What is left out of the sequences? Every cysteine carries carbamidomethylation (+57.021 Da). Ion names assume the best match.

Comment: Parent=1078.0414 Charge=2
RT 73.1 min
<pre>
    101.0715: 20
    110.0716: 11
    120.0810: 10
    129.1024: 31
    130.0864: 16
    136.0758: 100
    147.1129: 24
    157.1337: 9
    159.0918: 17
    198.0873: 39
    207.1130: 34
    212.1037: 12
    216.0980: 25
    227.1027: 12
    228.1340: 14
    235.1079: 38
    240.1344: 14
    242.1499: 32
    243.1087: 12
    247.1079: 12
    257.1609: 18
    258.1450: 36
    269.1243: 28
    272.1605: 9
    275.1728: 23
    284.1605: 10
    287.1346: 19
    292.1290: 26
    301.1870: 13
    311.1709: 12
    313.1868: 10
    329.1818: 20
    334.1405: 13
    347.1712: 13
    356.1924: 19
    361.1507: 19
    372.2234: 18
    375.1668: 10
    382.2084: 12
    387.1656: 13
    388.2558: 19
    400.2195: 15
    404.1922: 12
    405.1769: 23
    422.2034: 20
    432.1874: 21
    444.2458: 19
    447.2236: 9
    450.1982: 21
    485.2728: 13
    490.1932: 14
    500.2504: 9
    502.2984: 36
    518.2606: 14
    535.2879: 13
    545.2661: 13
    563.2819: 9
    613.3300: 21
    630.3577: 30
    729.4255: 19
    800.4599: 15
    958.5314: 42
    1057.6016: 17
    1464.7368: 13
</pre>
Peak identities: y1 +K at 147.1129, y2 +Q at 275.1728, y3 +L at 388.2558, y4 +N at 502.2984, y5 +Q at 630.3577, y6 +V at 729.4255, y7 +A at 800.4599, y9 +GT at 958.5314, y10 +V at 1057.6016, y13 +YED at 1464.7368, b2 +YA at 235.1079, b3 +G at 292.1290, b5 +SA at 450.1982, b6 +L at 563.2819, y1-H2O at 129.1024, y1-NH3 at 130.0864, y2-H2O at 257.1609, y2-NH3 at 258.1450, y4-NH3 at 485.2728, y5-NH3 at 613.3300, b4-H2O at 361.1507, b5-H2O at 432.1874, a2 at 207.1130, a5 at 422.2034, a6 at 535.2879, internal AGS-H2O at 198.0873, internal AGS at 216.0980, internal VQ at 228.1340, internal LQ at 242.1499, internal QN at 243.1087, internal SAL at 272.1605, internal AGSA at 287.1346, internal ALQ at 313.1868, internal GSAL at 329.1818, internal QNL at 356.1924, internal SALQ at 400.2195, immonium Q at 101.0715, immonium Y at 136.0758
Best match: YAGSALQYEDVGTAVQNLQK (very high, 99%)
Molecular formula: C94H147N25O33; Theoretical neutral mass: 2154.0593 Da; Error: +4.1 ppm; Bond coverage: 14 of 19; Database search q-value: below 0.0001; From protein: Vacuolar protein sorting-associated protein VTA1 homolog (Vta1, Q9CR26); Position in protein: 280-299; Neutral mass: 2154.068 Da; Order not shown by the fragments: Y1-A2, S4-A5, Y8-D10, G12-T13

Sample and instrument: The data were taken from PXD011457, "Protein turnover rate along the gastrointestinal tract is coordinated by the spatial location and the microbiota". The biological material was derived from Mus musculus. Conditions of this sample: fraction: SAX fraction pH 3. Digest: trypsin. Which fragmentation method? HCD.